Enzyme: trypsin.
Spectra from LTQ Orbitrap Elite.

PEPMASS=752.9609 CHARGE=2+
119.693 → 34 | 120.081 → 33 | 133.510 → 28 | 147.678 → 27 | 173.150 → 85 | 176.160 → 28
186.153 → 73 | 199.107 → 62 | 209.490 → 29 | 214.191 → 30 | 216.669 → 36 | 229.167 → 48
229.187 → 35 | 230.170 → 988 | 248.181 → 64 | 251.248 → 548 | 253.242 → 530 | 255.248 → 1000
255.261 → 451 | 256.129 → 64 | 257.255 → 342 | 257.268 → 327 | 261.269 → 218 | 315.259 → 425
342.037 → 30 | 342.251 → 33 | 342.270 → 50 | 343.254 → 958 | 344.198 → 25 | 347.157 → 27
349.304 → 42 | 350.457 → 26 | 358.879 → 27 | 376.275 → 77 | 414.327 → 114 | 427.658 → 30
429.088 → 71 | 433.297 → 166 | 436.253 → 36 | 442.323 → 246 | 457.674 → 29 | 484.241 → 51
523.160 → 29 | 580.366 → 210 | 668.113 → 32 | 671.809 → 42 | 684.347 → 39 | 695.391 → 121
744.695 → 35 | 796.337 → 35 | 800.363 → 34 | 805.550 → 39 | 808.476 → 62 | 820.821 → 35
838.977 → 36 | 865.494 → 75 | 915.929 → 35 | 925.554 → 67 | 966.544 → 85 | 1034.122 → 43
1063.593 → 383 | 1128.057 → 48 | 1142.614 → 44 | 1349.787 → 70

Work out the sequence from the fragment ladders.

Neutral precursor mass: 1503.907 Da, from m/z 752.9609 at charge 2+.

From a start of water plus a proton (19.018), the y ions read from the C-terminal end:
y1 376.275: +357.257 = K(+229.16)
y2 433.297: +57.022 = G
y3 580.366: +147.069 = F
y4 695.391: +115.025 = D
y5 808.476: +113.085 = L/I
y6 865.494: +57.018 = G
y7 966.544: +101.050 = T
y8 1063.593: +97.049 = P
Between the last y ion and the whole peptide (MH+): 441.32 = a gap (could be L/I + V, after taking off the terminal +229.16, in either order)

Starting from a proton (1.007), the b series reads from the N-terminus:
b1 343.254: +342.247 = L/I with the terminal +229.16
b2 442.323: +99.069 = V
b? 925.554: +483.231 = a gap, left open
Last b ion to whole peptide (MH+, less water): 561.35 = a gap, left open

The matched sequence, (tmt)-LVPTGLDFGK(tmt), has a theoretical mass of 1503.907 Da. Note that the steps do not separate L from I.

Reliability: firm
Peaks accounted for: 376.275: y1; 433.297: y2; 580.366: y3; 695.391: y4; 808.476: y5; 865.494: y6; 966.544: y7; 1063.593: y8; 343.254: b1; 442.323: b2; 925.554: b7; 315.259: a1; 414.327: a2; 256.129: internal PTG; 484.241: internal PTGLD; 120.081: imm F; 230.170: tag ion